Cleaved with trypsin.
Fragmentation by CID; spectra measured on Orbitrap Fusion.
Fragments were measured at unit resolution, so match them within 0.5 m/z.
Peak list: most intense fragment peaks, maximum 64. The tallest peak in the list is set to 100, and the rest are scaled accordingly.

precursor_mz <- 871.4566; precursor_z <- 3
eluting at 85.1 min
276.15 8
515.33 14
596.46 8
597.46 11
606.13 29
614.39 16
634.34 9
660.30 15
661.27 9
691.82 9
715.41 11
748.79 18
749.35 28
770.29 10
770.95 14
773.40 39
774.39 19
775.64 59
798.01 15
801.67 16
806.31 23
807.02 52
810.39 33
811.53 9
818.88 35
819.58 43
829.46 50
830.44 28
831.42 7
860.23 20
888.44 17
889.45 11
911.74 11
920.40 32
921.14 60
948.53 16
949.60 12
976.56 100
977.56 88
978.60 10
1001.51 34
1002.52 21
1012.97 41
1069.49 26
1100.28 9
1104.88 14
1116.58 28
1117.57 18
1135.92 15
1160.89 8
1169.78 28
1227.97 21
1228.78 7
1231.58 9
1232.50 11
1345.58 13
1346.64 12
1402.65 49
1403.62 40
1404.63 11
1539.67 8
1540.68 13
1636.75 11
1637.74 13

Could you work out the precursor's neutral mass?
It comes to 2611.348 Da, via (m/z − 1.00728) × 3.

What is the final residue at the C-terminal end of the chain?
R (arginine).

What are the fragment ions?
y2 at 276.15, b3 at 515.33, b4-H2O at 596.46, b9 2+ at 606.13, b4 at 614.39, b10 2+ at 634.34, y6 at 660.30, b11 2+ at 691.82, b5 at 715.41, b12 2+ at 749.35, y14 2+ at 770.29, y7 at 773.40, y7 isotope at 774.39, b13 2+ at 806.31, y15 2+ at 818.88, b6 at 829.46, b6 isotope at 830.44, y8 at 888.44, y8 isotope at 889.45, b15 2+ at 920.40, a7 at 948.53, b7 at 976.56, y9 at 1001.51, y9 isotope at 1002.52, b17 2+ at 1012.97, b18 2+ at 1069.49, y20 2+ at 1100.28, b19 2+ at 1104.88, y10 at 1116.58, y10 isotope at 1117.57, y21 2+ at 1135.92, y11 at 1231.58, y12 at 1345.58, y12 isotope at 1346.64, y13 at 1402.65, y13 isotope at 1403.62, y14 at 1539.67, y15 at 1636.75, y15 isotope at 1637.74

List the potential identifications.
(tmt)-IATVTNFPHGNDDIDIALAETR
Assignment confidence: confident, 99%

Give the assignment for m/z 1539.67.
Peak m/z 1539.67 -> y14: the last 14 residues (HGNDDIDIALAETR), charge 1+.

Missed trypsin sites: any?
The peptide contains none.